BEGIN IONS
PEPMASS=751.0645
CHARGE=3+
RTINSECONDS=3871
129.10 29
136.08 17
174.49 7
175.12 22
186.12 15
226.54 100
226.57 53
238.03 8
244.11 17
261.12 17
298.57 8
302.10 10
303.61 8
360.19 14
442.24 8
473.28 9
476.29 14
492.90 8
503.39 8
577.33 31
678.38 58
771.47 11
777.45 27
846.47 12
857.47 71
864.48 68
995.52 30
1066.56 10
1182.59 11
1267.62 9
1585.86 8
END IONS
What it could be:
1. GKPYVLLGGGQDAMSVTTTSLR (0.90)
Monoisotopic mass: 2250.1678 Da
Precursor mass error: +1.7 ppm
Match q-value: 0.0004
Measured neutral mass: 2250.172 Da
Order taken from the database: G1-K2, P3-L7, G8-D12, T19-L21
Matched peaks: 864.48 y8, 678.38 y6, 577.33 y5, 995.52 y9, 777.45 y7, 175.12 y1, 136.08 Y immonium, 261.12 PY internal, 186.12 b2, 360.19 PYV internal, 476.29 y4, 846.47 y8-18, 771.47 b7, 1066.56 y10, 473.28 PYVL internal

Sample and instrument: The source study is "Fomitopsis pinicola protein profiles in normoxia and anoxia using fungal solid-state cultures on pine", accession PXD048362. Taxonomy: Fomitopsis pinicola. Proteolysis: trypsin. Acquisition was done on Orbitrap Exploris 480.